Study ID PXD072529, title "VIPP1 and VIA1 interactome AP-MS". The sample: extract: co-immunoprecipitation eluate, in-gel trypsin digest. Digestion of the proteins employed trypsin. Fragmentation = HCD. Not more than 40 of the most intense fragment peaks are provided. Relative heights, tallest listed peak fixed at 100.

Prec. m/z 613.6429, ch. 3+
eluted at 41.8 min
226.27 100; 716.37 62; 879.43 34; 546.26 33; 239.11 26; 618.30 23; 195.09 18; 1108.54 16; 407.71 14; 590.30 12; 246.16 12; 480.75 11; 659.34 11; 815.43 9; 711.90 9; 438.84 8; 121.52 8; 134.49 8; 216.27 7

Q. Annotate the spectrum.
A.
246.16,y2
546.26,y5
659.34,y6
716.37,y7
879.43,y8
1108.54,y10
239.11,b2
618.30,b5
480.75,b8++
407.71,b7-H2O++
590.30,a5

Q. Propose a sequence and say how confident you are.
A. THIEHITQYGIGNEAR
Match confidence: 99%